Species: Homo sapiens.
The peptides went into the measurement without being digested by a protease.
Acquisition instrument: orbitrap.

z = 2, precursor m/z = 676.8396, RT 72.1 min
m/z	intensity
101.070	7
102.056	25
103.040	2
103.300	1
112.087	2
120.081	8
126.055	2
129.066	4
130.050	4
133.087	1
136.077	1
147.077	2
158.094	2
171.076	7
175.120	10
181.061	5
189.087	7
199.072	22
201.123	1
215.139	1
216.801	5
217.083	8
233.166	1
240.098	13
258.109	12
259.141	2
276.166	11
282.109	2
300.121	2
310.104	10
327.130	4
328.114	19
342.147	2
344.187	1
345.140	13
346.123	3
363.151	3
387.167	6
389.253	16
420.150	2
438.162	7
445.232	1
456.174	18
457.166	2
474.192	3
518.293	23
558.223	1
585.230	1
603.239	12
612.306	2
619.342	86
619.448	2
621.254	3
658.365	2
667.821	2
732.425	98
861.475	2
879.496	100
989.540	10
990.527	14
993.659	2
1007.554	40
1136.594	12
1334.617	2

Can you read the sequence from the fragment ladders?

The precursor is at m/z 676.8396, its charge is 2+, and its neutral mass is 1351.665 Da.

y series | from C-terminus | start H2O + H+ (19.018):
y1 175.120: +156.102 = R
y2 276.166: +101.046 = T
y3 389.253: +113.087 = L/I
y4 518.293: +129.040 = E
y5 619.342: +101.049 = T
y6 732.425: +113.083 = L/I
y7 879.496: +147.071 = F
y8 1007.554: +128.058 = Q
y9 1136.594: +129.040 = E
Delta (MH+ - last y): 216.08 = possibly C + L/I, or D + T, or E + S (order not shown)

The b series is read from the N-terminus and starts from a proton (1.007):
b2 217.083: +216.076 = possibly C + L/I, or D + T, or E + S (order not shown)
b3 346.123: +129.040 = E
b5 621.254: +275.131 = possibly F + Q, or K + M(+15.99) (order not shown)

Result: {216.076}EQFLTELTR, incomplete where a mass is shown. L is written for L/I.

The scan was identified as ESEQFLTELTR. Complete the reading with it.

- ES: calculated 216.075, observed 216.076
The whole peptide comes to 1351.662 Da, against 1351.665 measured.

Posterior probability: 99%
Fragment ions: 879.496: y7 | 732.425: y6 | 619.342: y5 | 1007.554: y8 | 102.056: a1 | 518.293: y4 | 199.072: b2-H2O | 328.114: b3-H2O | 456.174: b4-H2O | 389.253: y3 | 990.527: y8-NH3 | 240.098: internal EQ-H2O | 345.140: internal SEQ | 603.239: b5-H2O | 258.109: internal EQ | 1136.594: y9 | 276.166: y2 | 989.540: y8-H2O | 175.120: y1 | 217.083: b2 | 120.081: imm. F | 101.070: imm. Q | 189.087: a2 | 327.130: internal SEQ-H2O | 621.254: b5 | 346.123: b3 | 861.475: y7-H2O | 259.141: y2-NH3 | 112.087: imm. R-NH3 | 158.094: y1-NH3 | 445.232: internal TELT | 215.139: internal LT